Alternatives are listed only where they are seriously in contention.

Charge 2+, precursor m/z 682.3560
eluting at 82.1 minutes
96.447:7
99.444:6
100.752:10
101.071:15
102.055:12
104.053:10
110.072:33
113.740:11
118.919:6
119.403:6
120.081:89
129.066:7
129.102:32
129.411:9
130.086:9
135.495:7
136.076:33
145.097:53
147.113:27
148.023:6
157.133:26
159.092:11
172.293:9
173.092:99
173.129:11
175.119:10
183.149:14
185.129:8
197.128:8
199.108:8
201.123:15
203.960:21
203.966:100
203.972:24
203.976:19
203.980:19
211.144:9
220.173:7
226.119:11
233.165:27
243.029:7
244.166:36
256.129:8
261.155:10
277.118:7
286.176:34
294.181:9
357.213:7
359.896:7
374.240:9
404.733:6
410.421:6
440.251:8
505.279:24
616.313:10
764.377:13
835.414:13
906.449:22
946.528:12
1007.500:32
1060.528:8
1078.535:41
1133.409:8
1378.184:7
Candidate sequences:
  TAIATAAMQMLGGK (99%)
Elemental formula: C57H102N16O18S2
Theoretical neutral mass: 1362.6999 Da
Share of listed intensity explained: 40%
Cleavages seen: 10 of 13
Residues whose order the peaks leave open: T1-A2, M8-Q9
Assignments: b2 at 173.09, a2 at 145.10, y11 at 1078.54, b3 at 286.18, y1-18 at 129.10, y10 at 1007.50, y1 at 147.11, y5 at 505.28, y9 at 906.45, immonium Q at 101.07, y8 at 835.41, y7 at 764.38, y3 at 261.16, immonium M at 104.05, y6-17 at 616.31, y1-17 at 130.09, y4 at 374.24, b5-18 at 440.25, y11-18 at 1060.53, b4 at 357.21

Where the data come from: Proteins were digested with trypsin. The mass spectrometer used for acquisition was Q Exactive.